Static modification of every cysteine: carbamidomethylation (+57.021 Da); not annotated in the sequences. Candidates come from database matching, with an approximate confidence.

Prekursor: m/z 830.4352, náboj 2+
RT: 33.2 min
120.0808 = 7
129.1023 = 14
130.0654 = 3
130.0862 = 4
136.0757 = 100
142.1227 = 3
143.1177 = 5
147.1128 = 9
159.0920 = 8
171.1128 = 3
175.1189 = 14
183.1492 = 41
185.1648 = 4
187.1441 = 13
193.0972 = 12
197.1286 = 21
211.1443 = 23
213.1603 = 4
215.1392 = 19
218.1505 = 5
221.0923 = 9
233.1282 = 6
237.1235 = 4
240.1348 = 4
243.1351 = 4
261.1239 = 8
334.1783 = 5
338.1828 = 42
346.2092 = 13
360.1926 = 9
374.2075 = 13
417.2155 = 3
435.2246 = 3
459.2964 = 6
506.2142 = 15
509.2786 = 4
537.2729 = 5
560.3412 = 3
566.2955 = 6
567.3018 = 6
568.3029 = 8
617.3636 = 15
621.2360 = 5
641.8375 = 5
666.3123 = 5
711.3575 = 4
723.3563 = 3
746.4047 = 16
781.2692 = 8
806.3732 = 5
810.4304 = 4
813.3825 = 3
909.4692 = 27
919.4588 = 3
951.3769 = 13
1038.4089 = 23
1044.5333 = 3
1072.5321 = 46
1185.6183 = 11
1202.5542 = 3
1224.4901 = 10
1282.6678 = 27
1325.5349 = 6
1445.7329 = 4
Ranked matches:
1. ITYPIYYEGTIGAAK (confidence 0.99)
Modified residues: none | Mass error: +0.2 ppm | Cleavages seen: 12 of 14 | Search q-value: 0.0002 | Observed mass: 1658.856 Da
Explained peaks:
120.0808 = 7 unknown
129.1023 = 14 y1-H2O
130.0654 = 3 unknown
130.0862 = 4 y1-NH3
136.0757 = 100 immonium Y
142.1227 = 3 unknown
143.1177 = 5 internal-IG-CO
147.1128 = 9 y1
159.0920 = 8 unknown
171.1128 = 3 internal-IG
175.1189 = 14 unknown
183.1492 = 41 internal-PI-CO
185.1648 = 4 unknown
187.1441 = 13 a2
193.0972 = 12 unknown
197.1286 = 21 b2-H2O
211.1443 = 23 internal-PI
213.1603 = 4 unknown
215.1392 = 19 b2
218.1505 = 5 y2
221.0923 = 9 unknown
233.1282 = 6 internal-YP-CO
237.1235 = 4 unknown
240.1348 = 4 unknown
243.1351 = 4 unknown
261.1239 = 8 internal-YP
334.1783 = 5 unknown
338.1828 = 42 unknown
346.2092 = 13 y4
360.1926 = 9 b3-H2O
374.2075 = 13 internal-YPI
417.2155 = 3 unknown
435.2246 = 3 unknown
459.2964 = 6 y5
506.2142 = 15 unknown
509.2786 = 4 unknown
537.2729 = 5 internal-YPIY
560.3412 = 3 y6
566.2955 = 6 unknown
567.3018 = 6 unknown
568.3029 = 8 unknown
617.3636 = 15 y7
621.2360 = 5 unknown
641.8375 = 5 y12^2
666.3123 = 5 internal-PIYYE
711.3575 = 4 unknown
723.3563 = 3 unknown
746.4047 = 16 y8
781.2692 = 8 unknown
806.3732 = 5 unknown
810.4304 = 4 unknown
813.3825 = 3 unknown
909.4692 = 27 y9
919.4588 = 3 unknown
951.3769 = 13 unknown
1038.4089 = 23 unknown
1044.5333 = 3 unknown
1072.5321 = 46 y10
1185.6183 = 11 y11
1202.5542 = 3 unknown
1224.4901 = 10 unknown
1282.6678 = 27 y12
1325.5349 = 6 unknown
1445.7329 = 4 y13

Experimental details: The sample was digested using trypsin. Spectra from Q Exactive HF, fragmentation method HCD.